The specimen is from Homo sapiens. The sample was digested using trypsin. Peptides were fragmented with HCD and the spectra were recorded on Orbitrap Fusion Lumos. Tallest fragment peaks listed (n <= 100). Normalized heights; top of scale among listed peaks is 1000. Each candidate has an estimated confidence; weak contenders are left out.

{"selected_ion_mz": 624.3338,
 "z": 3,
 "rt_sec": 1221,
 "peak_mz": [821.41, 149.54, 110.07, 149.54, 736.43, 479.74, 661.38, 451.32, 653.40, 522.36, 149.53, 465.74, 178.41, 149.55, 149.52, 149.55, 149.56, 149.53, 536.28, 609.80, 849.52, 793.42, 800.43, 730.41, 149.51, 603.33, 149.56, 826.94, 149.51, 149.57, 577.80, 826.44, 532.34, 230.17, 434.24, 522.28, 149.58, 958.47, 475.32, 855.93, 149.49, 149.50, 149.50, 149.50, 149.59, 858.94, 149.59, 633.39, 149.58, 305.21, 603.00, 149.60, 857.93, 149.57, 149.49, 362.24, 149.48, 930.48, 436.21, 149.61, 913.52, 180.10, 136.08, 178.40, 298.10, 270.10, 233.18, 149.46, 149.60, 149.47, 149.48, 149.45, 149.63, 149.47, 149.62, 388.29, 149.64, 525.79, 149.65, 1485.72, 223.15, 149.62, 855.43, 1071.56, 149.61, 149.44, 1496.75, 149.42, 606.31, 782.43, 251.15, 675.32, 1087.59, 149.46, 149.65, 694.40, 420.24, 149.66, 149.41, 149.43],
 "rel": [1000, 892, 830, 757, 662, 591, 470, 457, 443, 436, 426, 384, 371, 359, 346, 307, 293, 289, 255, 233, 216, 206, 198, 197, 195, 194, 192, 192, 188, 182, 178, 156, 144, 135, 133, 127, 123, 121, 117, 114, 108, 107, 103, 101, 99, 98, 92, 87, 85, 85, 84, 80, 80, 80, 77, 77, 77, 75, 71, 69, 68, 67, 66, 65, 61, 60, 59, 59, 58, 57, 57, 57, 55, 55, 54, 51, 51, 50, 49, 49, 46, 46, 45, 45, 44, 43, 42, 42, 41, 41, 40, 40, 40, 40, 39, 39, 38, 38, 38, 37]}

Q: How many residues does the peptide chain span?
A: It has 11 residues.

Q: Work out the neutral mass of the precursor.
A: 1869.980 Da, obtained as 3 × (m/z − 1.00728).

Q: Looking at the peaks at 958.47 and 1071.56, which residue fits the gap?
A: With a residue mass of 113.08, leucine or isoleucine (L/I) matches the gap of 113.09.

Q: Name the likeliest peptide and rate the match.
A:
#1 (tmtpro)-GLGEC(cam)HLM(ox)MAK(tmtpro) - 0.99

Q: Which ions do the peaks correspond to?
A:
* 110.07 = H immonium
* 305.21 = intact tag
* 362.24 = b1
* 451.32 = y1
* 475.32 = b2
* 479.74 = b6(2+)
* 522.36 = y2
* 525.79 = y6(2+)
* 532.34 = b3
* 536.28 = b7(2+)
* 603.00 = prec-CH4SO(3+)
* 609.80 = b8(2+)
* 633.39 = a4
* 653.40 = y3
* 661.38 = b4
* 675.32 = b9(2+)
* 736.43 = y4-CH4SO
* 782.43 = y4-H2O
* 793.42 = a5
* 800.43 = y4
* 821.41 = b5
* 849.52 = y5-CH4SO
* 913.52 = y5
* 930.48 = a6
* 958.47 = b6
* 1071.56 = b7

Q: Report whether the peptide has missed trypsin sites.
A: No site was missed.

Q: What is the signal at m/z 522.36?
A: The peak at m/z 522.36 is y2: the last 2 residues (AK), charge 1+.